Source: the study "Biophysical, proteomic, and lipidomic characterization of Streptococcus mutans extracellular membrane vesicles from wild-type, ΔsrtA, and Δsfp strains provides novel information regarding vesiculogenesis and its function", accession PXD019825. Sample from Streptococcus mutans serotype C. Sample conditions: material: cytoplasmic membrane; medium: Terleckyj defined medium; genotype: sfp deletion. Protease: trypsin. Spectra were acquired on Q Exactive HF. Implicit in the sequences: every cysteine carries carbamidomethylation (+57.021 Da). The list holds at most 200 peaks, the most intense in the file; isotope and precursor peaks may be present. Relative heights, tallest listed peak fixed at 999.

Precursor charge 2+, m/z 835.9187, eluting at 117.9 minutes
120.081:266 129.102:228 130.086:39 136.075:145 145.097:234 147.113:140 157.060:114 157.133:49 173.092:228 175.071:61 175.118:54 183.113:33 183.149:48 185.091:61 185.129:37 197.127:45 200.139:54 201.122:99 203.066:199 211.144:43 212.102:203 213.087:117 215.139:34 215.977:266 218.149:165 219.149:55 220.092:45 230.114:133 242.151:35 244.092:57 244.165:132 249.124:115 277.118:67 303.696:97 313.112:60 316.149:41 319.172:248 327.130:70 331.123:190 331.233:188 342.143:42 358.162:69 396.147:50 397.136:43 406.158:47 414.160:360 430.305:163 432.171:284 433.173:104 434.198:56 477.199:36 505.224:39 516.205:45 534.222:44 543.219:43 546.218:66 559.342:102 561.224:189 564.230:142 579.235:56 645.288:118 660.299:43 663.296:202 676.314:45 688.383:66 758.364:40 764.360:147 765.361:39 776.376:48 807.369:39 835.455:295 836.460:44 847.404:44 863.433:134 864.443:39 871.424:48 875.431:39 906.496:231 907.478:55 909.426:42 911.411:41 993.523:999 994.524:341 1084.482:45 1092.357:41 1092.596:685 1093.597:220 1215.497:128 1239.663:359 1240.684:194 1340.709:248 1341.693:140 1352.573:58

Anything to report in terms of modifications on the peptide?
Nope.

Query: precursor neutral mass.
1669.823 Da, which is the difference m/z − 1.00728 multiplied by 2.

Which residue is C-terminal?
Lysine, written K.

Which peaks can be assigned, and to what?
147.113: y1, 218.149: y2, 331.233: y3, 430.305: y4, 559.342: y5, 688.383: y6, 906.496: y8, 993.523: y9, 1092.596: y10, 1239.663: y11, 1340.709: y12, 203.066: b2, 331.123: b3, 432.171: b4, 579.235: b5, 129.102: y1-H2O, 130.086: y1-NH3, 200.139: y2-H2O, 201.122: y2-NH3, 313.112: b3-H2O, 414.160: b4-H2O, 561.224: b5-H2O, 660.299: b6-H2O, 175.071: a2, 157.133: internal-LA-CO, 185.129: internal-LA, 212.102: internal-QT-H2O, 230.114: internal-QT, 244.092: internal-DQ, 249.124: internal-TF, 277.118: internal-FE, 358.162: internal-EEV, 406.158: internal-FEE, 477.199: internal-AFEE, 120.081: Imm-F, 433.173: b4 isotope, 994.524: y9 isotope, 1093.597: y10 isotope

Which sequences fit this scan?
* SDQTFVSAFEEVLAK - confident
Another precursor seems to contribute: TALSDIEVIHKDVEGAFYHMNYMLEDGSR, 4+, precursor 835.89. Ions: 173.092: b2, 175.118: y1, 319.172: y3, 434.198: y4, 807.369: y7, 1352.573: y11